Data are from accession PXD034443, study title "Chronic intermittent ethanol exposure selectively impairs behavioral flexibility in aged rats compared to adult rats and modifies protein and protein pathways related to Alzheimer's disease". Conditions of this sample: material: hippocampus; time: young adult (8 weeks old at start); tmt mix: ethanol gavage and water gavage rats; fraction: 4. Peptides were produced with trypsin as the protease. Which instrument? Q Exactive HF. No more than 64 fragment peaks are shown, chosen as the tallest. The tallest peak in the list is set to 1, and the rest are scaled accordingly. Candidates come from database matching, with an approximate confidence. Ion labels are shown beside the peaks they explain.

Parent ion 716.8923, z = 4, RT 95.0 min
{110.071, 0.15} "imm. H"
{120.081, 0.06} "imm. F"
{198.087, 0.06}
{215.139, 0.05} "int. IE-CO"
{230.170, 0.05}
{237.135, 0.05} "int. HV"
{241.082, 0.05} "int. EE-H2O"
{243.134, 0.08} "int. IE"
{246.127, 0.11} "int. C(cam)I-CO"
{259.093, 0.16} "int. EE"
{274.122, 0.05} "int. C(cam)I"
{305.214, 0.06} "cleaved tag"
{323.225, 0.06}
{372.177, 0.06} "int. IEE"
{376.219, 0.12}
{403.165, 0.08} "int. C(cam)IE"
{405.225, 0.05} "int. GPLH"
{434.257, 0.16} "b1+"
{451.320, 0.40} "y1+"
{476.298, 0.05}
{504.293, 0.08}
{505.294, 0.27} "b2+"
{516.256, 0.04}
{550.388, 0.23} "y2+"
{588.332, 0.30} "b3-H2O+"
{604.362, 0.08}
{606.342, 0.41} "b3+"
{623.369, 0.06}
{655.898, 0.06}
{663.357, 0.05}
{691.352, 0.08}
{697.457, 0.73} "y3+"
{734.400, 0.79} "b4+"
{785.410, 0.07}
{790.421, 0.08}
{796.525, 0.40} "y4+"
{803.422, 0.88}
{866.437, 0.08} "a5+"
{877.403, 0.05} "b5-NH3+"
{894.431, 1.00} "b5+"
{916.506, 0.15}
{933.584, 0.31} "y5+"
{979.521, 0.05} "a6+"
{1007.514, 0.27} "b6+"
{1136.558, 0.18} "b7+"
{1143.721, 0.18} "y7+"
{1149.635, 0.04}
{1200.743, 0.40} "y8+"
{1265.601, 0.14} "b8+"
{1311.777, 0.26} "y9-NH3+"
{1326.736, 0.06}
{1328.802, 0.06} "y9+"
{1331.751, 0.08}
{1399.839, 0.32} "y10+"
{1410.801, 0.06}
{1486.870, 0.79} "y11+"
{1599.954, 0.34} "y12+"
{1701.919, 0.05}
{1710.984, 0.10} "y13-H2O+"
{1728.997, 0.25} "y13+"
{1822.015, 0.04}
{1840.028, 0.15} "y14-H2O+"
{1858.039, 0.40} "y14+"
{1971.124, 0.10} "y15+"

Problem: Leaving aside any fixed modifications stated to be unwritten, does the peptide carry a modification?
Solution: Affirmative: a TMTpro tag on the N-terminus, carbamidomethylation on C5 and a TMTpro tag on K20.

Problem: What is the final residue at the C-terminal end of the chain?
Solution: Lysine [K].

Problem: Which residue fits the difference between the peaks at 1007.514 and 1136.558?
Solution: The spacing comes out at 129.044. That corresponds to glutamate (E), residue mass 129.043.

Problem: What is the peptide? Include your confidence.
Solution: (tmtpro)-EATQC(cam)IEELSAQGPLHVFVK(tmtpro) (99%)

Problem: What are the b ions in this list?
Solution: b1, b2, b3, b4, b5, b6, b7 and b8.

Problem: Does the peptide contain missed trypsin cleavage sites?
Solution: No missed cleavages.

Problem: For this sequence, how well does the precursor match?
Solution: Expected m/z 716.8923; deviation +0.1 ppm.

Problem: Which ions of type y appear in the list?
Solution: y1, y2, y3, y4, y5, y7, y8, y9, y10, y11, y12, y13, y14 and y15.